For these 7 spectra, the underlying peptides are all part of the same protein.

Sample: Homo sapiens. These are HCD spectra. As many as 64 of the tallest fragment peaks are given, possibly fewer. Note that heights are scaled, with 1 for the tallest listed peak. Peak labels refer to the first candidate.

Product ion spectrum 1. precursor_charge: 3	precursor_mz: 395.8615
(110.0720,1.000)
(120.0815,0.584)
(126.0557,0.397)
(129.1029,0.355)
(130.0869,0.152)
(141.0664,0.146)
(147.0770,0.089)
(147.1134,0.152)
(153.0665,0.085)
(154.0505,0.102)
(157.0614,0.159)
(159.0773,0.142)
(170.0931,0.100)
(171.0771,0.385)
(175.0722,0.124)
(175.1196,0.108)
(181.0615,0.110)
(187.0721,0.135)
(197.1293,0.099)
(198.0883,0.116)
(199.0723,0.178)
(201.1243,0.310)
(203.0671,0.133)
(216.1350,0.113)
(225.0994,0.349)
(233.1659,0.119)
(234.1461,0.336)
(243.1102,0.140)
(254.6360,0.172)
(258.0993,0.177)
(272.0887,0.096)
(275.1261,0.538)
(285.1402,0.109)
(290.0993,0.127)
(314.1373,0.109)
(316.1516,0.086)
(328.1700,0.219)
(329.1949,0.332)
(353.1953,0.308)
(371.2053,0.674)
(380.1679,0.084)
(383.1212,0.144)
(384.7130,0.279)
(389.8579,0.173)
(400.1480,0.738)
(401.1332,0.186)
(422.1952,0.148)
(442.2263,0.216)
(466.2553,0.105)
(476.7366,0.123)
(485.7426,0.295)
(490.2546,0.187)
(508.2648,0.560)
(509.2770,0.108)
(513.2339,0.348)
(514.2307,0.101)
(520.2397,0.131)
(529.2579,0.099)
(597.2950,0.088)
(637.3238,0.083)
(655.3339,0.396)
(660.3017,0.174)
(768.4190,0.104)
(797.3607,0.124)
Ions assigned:
147.1134,y1
234.1461,y2
371.2053,y3
508.2648,y4
254.6360,y4(2+)
655.3339,y5
328.1700,y5(2+)
768.4190,y6
384.7130,y6(2+)
442.2263,y7(2+)
485.7426,y8(2+)
529.2579,y9(2+)
520.2397,b9(2+)
129.1029,y1-H2O
130.0869,y1-NH3
216.1350,y2-H2O
353.1953,y3-H2O
490.2546,y4-H2O
637.3238,y5-H2O
476.7366,y8-H2O(2+)
198.0883,b2-H2O
199.0723,b2-NH3
400.1480,b4-H2O
401.1332,b4-NH3
513.2339,b5-H2O
660.3017,b6-H2O
797.3607,b7-H2O
389.8579,p-H2O(3+)
147.0770,int. SS-CO
157.0614,int. SS-H2O
175.0722,int. SS
203.0671,int. SD
225.0994,int. HS
272.0887,int. SSD-H2O
275.1261,int. HH
290.0993,int. SSD
316.1516,int. SDL
422.1952,int. FHH
110.0720,immonium H
120.0815,immonium F
Peptide matches:
* QSSDLFHHSK - secure

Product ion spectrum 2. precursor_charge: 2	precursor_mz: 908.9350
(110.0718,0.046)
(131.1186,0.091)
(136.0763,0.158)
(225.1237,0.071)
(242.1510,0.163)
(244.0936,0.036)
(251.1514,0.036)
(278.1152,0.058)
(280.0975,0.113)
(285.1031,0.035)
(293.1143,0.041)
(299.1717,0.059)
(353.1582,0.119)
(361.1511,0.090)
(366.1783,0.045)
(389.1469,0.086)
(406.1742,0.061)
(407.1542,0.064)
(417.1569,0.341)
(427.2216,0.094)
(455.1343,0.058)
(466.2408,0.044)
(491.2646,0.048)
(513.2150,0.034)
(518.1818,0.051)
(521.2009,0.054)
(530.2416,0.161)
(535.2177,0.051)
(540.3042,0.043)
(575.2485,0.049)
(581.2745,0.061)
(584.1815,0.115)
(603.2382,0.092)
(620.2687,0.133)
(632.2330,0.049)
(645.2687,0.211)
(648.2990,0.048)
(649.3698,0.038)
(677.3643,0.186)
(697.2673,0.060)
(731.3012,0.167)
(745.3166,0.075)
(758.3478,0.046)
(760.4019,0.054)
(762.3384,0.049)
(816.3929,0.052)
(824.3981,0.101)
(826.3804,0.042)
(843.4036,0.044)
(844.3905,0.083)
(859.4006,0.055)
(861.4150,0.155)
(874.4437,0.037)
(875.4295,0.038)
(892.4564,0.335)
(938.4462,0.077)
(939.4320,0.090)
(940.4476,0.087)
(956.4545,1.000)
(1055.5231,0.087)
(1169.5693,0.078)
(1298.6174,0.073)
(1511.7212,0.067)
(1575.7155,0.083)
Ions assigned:
280.0975,y2
417.1569,y3
530.2416,y4
645.2687,y5
758.3478,y6
859.4006,y7
956.4545,y8
1055.5231,y9
1169.5693,y10
1298.6174,y11
1575.7155,y14
242.1510,b2
299.1717,b3
648.2990,b6
762.3384,b7
861.4150,b8
353.1582,y3-CH4SO
466.2408,y4-CH4SO
513.2150,y4-NH3
581.2745,y5-CH4SO
892.4564,y8-CH4SO
938.4462,y8-H2O
939.4320,y8-NH3
1511.7212,y14-CH4SO
225.1237,b2-NH3
745.3166,b7-NH3
843.4036,b8-H2O
844.3905,b8-NH3
940.4476,b9-H2O
244.0936,int. EN
251.1514,int. IH
278.1152,int. GGY
285.1031,int. HM(ox)
293.1143,int. YE
366.1783,int. DIH
406.1742,int. QGGY
427.2216,int. PTID
540.3042,int. PTIDI
677.3643,int. PTIDIH
110.0718,immonium H
136.0763,immonium Y
Peptide matches:
* IQGGYENVPTIDIHM(ox)N - secure

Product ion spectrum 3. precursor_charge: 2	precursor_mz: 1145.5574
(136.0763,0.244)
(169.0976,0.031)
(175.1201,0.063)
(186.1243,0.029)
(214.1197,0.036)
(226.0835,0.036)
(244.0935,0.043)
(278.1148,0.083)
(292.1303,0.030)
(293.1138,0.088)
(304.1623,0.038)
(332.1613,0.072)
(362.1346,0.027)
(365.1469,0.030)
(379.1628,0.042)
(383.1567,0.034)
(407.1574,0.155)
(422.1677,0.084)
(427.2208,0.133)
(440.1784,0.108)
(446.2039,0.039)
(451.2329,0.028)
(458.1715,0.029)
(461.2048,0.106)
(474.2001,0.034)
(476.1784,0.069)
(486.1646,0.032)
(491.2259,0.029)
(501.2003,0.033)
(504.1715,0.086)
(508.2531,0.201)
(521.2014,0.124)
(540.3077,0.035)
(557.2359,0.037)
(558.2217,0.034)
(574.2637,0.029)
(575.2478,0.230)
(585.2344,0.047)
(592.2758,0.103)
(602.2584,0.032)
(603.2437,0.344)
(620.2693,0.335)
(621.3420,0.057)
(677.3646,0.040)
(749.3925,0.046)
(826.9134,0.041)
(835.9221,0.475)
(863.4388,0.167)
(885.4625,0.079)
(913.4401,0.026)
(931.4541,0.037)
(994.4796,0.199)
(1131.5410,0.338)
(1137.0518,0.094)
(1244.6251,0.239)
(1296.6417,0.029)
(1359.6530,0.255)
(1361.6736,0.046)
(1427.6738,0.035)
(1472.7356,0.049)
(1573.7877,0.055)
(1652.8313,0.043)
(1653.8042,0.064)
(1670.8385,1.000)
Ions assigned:
175.1201,y1
304.1623,y2
451.2329,y3
508.2531,y4
621.3420,y5
749.3925,y6
863.4388,y7
994.4796,y8
1131.5410,y9
1244.6251,y10
1359.6530,y11
1472.7356,y12
1573.7877,y13
1670.8385,y14
835.9221,y14(2+)
885.4625,y15(2+)
278.1148,b3
407.1574,b4
521.2014,b5
620.2693,b6
931.4541,b9
1427.6738,b13
491.2259,y4-NH3
1652.8313,y14-H2O
1653.8042,y14-NH3
826.9134,y14-H2O(2+)
504.1715,b5-NH3
602.2584,b6-H2O
603.2437,b6-NH3
913.4401,b9-H2O
379.1628,a4
592.2758,a6
1137.0518,p-NH3(2+)
186.1243,int. NV-CO
214.1197,int. NV
226.0835,int. EN-H2O
244.0935,int. EN
293.1138,int. YE
427.2208,int. PTID
540.3077,int. PTIDI
677.3646,int. PTIDIH
136.0763,immonium Y
Peptide matches:
* GGYENVPTIDIHMNQIGFER - secure

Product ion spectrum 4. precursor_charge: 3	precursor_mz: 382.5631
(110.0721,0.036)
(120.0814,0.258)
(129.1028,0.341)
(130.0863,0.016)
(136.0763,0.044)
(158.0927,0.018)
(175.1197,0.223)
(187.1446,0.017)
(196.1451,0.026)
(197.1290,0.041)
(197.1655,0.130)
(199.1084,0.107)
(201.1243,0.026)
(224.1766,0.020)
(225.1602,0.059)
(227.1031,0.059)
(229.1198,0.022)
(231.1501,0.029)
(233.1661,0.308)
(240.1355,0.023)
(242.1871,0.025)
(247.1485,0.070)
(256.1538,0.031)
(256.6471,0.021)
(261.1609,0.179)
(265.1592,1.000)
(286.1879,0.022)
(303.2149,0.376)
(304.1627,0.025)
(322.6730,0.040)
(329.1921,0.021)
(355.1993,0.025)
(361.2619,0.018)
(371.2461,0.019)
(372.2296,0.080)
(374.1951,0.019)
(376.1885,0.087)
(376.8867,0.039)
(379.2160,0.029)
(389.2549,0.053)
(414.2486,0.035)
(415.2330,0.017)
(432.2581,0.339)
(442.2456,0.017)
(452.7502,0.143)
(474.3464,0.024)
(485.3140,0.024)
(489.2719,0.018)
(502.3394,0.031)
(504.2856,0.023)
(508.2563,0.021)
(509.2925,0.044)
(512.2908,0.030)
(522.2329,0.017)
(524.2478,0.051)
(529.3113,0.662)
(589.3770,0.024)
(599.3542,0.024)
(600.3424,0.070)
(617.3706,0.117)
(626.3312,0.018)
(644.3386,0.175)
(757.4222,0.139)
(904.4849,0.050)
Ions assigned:
175.1197,y1
303.2149,y2
432.2581,y3
529.3113,y4
265.1592,y4(2+)
644.3386,y5
322.6730,y5(2+)
757.4222,y6
379.2160,y6(2+)
904.4849,y7
452.7502,y7(2+)
509.2925,y8(2+)
242.1871,b2
389.2549,b3
502.3394,b4
617.3706,b5
158.0927,y1-NH3
286.1879,y2-NH3
414.2486,y3-H2O
415.2330,y3-NH3
256.1538,y4-H2O(2+)
256.6471,y4-NH3(2+)
626.3312,y5-H2O
224.1766,b2-H2O
225.1602,b2-NH3
371.2461,b3-H2O
372.2296,b3-NH3
485.3140,b4-NH3
599.3542,b5-H2O
600.3424,b5-NH3
361.2619,a3
474.3464,a4
589.3770,a5
376.8867,p-NH3(3+)
199.1084,int. PE-CO
201.1243,int. LD-CO
227.1031,int. PE
229.1198,int. LD
233.1661,int. IF-CO
261.1609,int. IF
355.1993,int. PEK
376.1885,int. FLD
489.2719,int. IFLD
120.0814,immonium F
Peptide matches:
* KIFLDPEKR - secure

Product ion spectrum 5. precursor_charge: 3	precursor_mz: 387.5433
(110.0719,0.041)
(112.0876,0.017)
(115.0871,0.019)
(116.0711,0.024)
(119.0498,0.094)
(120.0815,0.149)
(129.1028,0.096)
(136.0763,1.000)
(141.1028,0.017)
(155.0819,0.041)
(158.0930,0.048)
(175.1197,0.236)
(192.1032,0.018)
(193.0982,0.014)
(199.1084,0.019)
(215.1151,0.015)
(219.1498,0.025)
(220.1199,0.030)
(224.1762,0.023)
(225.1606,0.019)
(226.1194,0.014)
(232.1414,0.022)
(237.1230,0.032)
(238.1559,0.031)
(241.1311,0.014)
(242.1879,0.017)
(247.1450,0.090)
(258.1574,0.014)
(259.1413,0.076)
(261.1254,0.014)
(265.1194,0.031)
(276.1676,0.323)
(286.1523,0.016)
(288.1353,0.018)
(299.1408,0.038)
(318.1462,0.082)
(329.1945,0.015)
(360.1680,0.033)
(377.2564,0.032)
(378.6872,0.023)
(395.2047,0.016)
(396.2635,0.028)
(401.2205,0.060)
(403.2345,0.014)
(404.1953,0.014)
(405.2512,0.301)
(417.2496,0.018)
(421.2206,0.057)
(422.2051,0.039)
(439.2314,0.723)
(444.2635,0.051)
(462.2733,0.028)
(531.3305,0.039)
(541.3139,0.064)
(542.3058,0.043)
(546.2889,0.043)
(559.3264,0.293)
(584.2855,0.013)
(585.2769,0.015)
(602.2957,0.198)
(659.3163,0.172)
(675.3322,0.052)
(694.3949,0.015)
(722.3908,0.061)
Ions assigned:
175.1197,y1
276.1676,y2
439.2314,y3
220.1199,y3(2+)
602.2957,y4
659.3163,y5
378.6872,y6(2+)
242.1879,b2
405.2512,b3
559.3264,b5
722.3908,b6
158.0930,y1-NH3
258.1574,y2-H2O
259.1413,y2-NH3
421.2206,y3-H2O
422.2051,y3-NH3
584.2855,y4-H2O
224.1762,b2-H2O
225.1606,b2-NH3
541.3139,b5-H2O
377.2564,a3
531.3305,a5
694.3949,a6
155.0819,int. PG
237.1230,int. YT-CO
261.1254,int. YP
265.1194,int. YT
318.1462,int. YPG
112.0876,immonium R-NH3
136.0763,immonium Y
Peptide matches:
* KLYPGYYTR - secure

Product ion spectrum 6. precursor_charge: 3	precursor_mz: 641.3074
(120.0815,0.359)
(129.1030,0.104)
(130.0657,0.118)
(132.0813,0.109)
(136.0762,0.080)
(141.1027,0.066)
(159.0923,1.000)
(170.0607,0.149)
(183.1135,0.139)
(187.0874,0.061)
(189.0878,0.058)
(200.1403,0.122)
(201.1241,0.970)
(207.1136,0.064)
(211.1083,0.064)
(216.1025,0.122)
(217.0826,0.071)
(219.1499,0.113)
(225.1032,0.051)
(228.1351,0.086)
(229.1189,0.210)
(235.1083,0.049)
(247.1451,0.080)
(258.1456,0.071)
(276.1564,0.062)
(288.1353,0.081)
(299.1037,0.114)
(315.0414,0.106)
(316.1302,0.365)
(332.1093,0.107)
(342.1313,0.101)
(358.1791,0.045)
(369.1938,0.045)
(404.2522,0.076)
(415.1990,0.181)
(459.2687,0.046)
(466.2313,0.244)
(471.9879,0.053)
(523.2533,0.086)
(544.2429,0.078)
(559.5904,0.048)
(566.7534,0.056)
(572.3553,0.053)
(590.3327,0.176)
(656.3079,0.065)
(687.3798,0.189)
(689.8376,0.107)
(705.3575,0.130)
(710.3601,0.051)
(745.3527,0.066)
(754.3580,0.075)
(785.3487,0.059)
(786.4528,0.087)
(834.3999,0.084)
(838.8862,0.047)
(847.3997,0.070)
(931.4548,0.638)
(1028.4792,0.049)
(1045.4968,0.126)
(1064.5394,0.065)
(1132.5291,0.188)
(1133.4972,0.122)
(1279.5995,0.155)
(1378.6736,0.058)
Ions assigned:
276.1564,y2
404.2522,y3
590.3327,y4
705.3575,y5
834.3999,y6
931.4548,y7
466.2313,y7(2+)
1045.4968,y8
523.2533,y8(2+)
1132.5291,y9
1279.5995,y10
1378.6736,y11
689.8376,y11(2+)
754.3580,y12(2+)
847.3997,y13(2+)
229.1189,b2
415.1990,b3
544.2429,b4
129.1030,y1-H2O
258.1456,y2-H2O
1028.4792,y8-NH3
745.3527,y12-H2O(2+)
838.8862,y13-NH3(2+)
211.1083,b2-H2O
201.1241,a2
207.1136,int. FS-CO
219.1499,int. VF-CO
235.1083,int. FS
247.1451,int. VF
288.1353,int. WE-CO
316.1302,int. WE
342.1313,int. PED
656.3079,int. PEDWK
785.3487,int. PEDWKE
120.0815,immonium F
159.0923,immonium W
Peptide matches:
* DLWEVFSNPEDWKEK - secure

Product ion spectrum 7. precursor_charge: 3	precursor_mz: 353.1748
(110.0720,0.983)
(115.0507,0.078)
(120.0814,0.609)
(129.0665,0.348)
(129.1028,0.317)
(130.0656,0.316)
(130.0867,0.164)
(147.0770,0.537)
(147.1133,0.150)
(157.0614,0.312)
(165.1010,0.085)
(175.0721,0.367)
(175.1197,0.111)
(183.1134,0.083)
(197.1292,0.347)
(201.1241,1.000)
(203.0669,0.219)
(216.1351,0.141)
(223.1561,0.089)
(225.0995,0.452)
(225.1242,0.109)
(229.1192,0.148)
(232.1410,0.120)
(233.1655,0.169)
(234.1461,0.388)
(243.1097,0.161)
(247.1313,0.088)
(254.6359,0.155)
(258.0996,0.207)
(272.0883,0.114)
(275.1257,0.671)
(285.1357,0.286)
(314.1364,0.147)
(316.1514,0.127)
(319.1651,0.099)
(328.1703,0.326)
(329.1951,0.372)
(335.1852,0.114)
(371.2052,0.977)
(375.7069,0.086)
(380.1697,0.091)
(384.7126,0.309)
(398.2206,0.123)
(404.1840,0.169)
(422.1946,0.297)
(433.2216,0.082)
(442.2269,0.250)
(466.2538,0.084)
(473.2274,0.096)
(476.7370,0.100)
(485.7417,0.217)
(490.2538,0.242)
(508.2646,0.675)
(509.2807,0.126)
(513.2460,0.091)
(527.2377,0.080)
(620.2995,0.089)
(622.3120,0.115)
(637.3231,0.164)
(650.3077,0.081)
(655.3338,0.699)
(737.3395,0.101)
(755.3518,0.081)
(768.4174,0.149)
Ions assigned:
147.1133,y1
234.1461,y2
371.2052,y3
508.2646,y4
254.6359,y4(2+)
655.3338,y5
328.1703,y5(2+)
768.4174,y6
384.7126,y6(2+)
442.2269,y7(2+)
485.7417,y8(2+)
175.0721,b2
129.1028,y1-H2O
130.0867,y1-NH3
216.1351,y2-H2O
490.2538,y4-H2O
637.3231,y5-H2O
319.1651,y5-H2O(2+)
375.7069,y6-H2O(2+)
433.2216,y7-H2O(2+)
476.7370,y8-H2O(2+)
157.0614,b2-H2O
272.0883,b3-H2O
147.0770,a2
201.1241,int. DL-CO
203.0669,int. SD
225.0995,int. HS
229.1192,int. DL
247.1313,int. HH-CO
275.1257,int. HH
285.1357,int. FH
316.1514,int. SDL
398.2206,int. LFH
422.1946,int. FHH
513.2460,int. DLFH
110.0720,immonium H
120.0814,immonium F
Peptide matches:
* SSDLFHHSK - secure

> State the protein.
Procollagen-lysine,2-oxoglutarate 5-dioxygenase 1 (PLOD1, Q02809).

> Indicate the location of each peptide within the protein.
KIFLDPEKR (185-193), QSSDLFHHSK (467-476), SSDLFHHSK (468-476), DLWEVFSNPEDWKEK (519-533), IQGGYENVPTIDIHMN (589-604), GGYENVPTIDIHMNQIGFER (591-610), KLYPGYYTR (626-634).

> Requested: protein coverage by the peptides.
The covered part amounts to 65 of 727 residues (9%).